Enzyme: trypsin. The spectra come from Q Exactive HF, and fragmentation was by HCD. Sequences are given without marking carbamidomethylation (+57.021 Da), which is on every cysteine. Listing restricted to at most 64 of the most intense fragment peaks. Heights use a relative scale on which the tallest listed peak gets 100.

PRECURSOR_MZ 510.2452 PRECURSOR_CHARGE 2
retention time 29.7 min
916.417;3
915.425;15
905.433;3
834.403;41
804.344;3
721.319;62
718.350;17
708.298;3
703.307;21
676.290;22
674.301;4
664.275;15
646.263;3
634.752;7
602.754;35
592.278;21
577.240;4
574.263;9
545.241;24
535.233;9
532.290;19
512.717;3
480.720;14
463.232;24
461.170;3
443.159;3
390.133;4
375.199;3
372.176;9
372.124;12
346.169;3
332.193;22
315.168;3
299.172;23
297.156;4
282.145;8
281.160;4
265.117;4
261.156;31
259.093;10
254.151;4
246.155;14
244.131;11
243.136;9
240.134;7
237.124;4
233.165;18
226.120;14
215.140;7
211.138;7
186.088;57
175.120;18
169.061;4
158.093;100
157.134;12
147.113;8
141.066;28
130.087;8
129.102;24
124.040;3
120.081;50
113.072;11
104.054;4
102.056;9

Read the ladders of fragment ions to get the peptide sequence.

Precursor neutral mass is 1018.476 Da (m/z 510.2452, charge state 2+).

y series (read from the C-terminus; start 19.018, water plus a proton):
y1 147.113: +128.095 = K
y2 261.156: +114.043 = N
y3 332.193: +71.037 = A
y4 463.232: +131.039 = M
y5 592.278: +129.046 = E
y6 721.319: +129.041 = E
y7 834.403: +113.084 = L/I
y8 905.433: +71.030 = A
Final y -> MH+: 114.05 = N

b ladder (N-terminus first), start = proton (1.007):
b2 186.088: +185.081 = possibly A + N, or G + Q (order not shown)
b3 299.172: +113.084 = L/I

The matched peptide is NAIEEMANK, calculated mass 1018.475 Da. The masses do not tell L from I, so that choice is not read from the ladders.

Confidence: 99%
Peak assignments:
147.113 y1
261.156 y2
332.193 y3
463.232 y4
592.278 y5
721.319 y6
834.403 y7
905.433 y8
186.088 b2
299.172 b3
129.102 y1-H2O
130.087 y1-NH3
244.131 y2-NH3
315.168 y3-NH3
574.263 y5-H2O
703.307 y6-H2O
169.061 b2-NH3
281.160 b3-H2O
282.145 b3-NH3
158.093 a2
215.140 internal-IE-CO
243.136 internal-IE
259.093 internal-EE
372.124 internal-EEM-H2O
372.176 internal-IEE
390.133 internal-EEM
461.170 internal-EEMA
102.056 imm(E)
104.054 imm(M)